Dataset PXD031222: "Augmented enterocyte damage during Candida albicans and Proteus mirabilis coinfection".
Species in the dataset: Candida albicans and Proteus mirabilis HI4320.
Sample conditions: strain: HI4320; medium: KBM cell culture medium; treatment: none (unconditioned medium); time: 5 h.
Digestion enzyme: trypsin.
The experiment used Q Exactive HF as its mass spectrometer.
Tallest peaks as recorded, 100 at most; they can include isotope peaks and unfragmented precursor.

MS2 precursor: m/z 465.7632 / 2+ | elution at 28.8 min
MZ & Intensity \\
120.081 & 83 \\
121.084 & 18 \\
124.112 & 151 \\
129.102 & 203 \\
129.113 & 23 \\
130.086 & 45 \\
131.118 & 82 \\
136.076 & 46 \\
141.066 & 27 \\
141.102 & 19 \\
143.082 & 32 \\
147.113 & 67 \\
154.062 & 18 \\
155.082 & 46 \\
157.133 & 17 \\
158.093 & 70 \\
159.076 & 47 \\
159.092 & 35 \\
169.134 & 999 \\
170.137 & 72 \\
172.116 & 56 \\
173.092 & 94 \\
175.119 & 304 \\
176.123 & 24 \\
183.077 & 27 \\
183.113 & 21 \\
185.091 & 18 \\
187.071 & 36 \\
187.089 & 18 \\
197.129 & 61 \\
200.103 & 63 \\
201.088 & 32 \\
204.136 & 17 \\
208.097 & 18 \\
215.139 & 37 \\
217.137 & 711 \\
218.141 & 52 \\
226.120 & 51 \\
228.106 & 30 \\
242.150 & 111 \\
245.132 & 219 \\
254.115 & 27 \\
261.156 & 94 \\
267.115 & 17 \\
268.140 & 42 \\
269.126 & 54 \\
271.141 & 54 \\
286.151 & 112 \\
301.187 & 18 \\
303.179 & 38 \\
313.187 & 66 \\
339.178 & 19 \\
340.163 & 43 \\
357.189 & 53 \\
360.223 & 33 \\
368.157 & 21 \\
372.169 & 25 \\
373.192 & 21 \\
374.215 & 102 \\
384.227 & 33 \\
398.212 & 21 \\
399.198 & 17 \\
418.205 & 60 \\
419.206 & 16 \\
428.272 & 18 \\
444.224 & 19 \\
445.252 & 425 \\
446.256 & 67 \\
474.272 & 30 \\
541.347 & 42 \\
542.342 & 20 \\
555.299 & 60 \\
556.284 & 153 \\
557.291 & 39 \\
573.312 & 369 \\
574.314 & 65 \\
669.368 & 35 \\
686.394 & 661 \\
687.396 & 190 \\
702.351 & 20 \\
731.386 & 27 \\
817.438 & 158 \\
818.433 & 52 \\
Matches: {"LMLQAAQR": "secure"}
Modifications: none
Elemental formula: C39H71N13O11S
Theoretical neutral mass: 929.5117 Da
Mass error: +0.2 ppm
Explained intensity: 57%
Source protein: Cell division protein ZipA (zipA, B4EZR3)
Location: 307-314
Observed mass: 929.512 Da
Residues whose order the peaks leave open: none
Peak identities:
* 175.119 = y1 +R
* 303.179 = y2 +Q
* 374.215 = y3 +A
* 445.252 = y4 +A
* 573.312 = y5 +Q
* 686.394 = y6 +L
* 817.438 = y7 +M
* 245.132 = b2 +LM
* 158.093 = y1-NH3
* 286.151 = y2-NH3
* 357.189 = y3-NH3
* 556.284 = y5-NH3
* 669.368 = y6-NH3
* 217.137 = a2
* 143.082 = internal AA
* 200.103 = internal QA
* 242.150 = internal LQ
* 271.141 = internal QAA
* 313.187 = internal LQA
* 373.192 = internal MLQ
* 384.227 = internal LQAA
* 399.198 = internal QAAQ
* 129.113 = imm R
* 176.123 = y1 M+1
* 218.141 = a2 M+1
* 446.256 = y4 M+1
* 557.291 = y5-NH3 M+1
* 574.314 = y5 M+1
* 687.396 = y6 M+1